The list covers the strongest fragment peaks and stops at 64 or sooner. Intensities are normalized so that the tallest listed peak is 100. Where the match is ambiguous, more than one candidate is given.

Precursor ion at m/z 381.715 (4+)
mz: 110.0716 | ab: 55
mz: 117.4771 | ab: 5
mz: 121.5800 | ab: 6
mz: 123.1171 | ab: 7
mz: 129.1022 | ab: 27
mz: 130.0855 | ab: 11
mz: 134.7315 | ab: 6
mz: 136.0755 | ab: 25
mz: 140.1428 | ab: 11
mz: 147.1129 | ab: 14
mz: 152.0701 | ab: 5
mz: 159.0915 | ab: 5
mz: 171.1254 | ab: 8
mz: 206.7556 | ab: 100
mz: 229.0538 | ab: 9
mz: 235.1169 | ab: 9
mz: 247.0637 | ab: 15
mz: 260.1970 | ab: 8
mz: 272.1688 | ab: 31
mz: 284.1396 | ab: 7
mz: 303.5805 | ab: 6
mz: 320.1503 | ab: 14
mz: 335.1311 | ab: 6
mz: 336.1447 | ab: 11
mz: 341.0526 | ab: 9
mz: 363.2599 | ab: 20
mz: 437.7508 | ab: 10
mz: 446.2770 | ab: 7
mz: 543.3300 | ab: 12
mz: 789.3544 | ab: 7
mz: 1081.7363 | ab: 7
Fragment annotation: imm. H at 110.0716 | b2^2 at 129.1022 | y1-NH3 at 130.0855 | imm. Y at 136.0755 | y1 at 147.1129 | imm. W at 159.0915 | internal PH at 235.1169 | y2 at 260.1970 | y4^2 at 272.1688 | internal PW at 284.1396 | y7^2 at 437.7508 | y3 at 446.2770 | y4 at 543.3300
First choice: KKYETPPHPWIK - 99%
Formula: C74H110N18O17 | Theoretical neutral mass: 1522.8296 Da | Intensity explained: 47% | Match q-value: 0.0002 | Protein: Small ribosomal subunit protein uS4 (rps4, P61993) | Measured neutral mass: 1522.831 Da

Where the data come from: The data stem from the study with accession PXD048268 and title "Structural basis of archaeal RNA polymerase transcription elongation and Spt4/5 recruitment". The biological source of the sample is Pyrococcus furiosus. Sample details: strain: HisOnly; material: His-tag affinity eluate from cell lysate; genotype: plasmid expressing 6xHis-tag only; treatment: pulldown bait: His-tag only (control); time: 12 hours growth; medium: half-strength SME with yeast extract, peptone, pyruvate; setting: 95 °C, anaerobic. Proteins were subjected to digestion with trypsin. MS instrument: Q Exactive HF.